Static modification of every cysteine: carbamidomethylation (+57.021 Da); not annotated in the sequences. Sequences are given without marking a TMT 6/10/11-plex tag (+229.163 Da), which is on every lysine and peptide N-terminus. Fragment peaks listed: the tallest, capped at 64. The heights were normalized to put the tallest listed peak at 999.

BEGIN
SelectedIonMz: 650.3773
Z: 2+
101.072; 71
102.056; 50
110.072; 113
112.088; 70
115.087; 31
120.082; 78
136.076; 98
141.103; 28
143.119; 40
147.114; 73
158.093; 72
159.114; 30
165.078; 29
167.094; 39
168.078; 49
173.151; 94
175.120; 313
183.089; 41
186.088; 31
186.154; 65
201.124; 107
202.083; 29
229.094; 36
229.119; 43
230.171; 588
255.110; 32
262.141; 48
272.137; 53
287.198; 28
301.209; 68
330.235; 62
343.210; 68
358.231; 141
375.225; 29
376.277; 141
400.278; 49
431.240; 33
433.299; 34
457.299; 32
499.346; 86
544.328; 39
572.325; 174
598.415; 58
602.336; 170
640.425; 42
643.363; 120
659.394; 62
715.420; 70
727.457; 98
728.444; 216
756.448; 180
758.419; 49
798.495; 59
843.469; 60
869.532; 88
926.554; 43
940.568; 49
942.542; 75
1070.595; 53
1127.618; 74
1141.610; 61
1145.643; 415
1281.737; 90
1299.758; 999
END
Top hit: QVDALLAANR (90%)
Modified residues: only the fixed ones | Bond coverage: 8 of 9 | Source protein: Methionine--tRNA ligase (metG, Q0K7K0) | Location: 544-553 | Organism: Cupriavidus necator | Residues whose order the peaks leave open: A8-N9
Marked peaks: 101.072 -> imm Q; 112.088 -> imm R-NH3; 158.093 -> y1-NH3; 175.120 -> y1; 230.171 -> cleaved tag; 272.137 -> y2-NH3; 330.235 -> a1; 358.231 -> b1; 431.240 -> y4; 457.299 -> b2; 544.328 -> y5; 572.325 -> b3; 643.363 -> b4; 728.444 -> y7; 756.448 -> b5; 843.469 -> y8; 869.532 -> b6; 940.568 -> b7; 942.542 -> y9; 1299.758 -> precursor

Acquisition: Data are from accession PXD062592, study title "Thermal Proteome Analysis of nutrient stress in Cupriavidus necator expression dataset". The sample was sourced from Cupriavidus necator H16. Experimental condition: strain: H16; material: cells. The proteins were cleaved with trypsin. The experiment used Q Exactive as its mass spectrometer. Where isotope peaks gave a fragment's charge, it was converted to its singly charged m/z.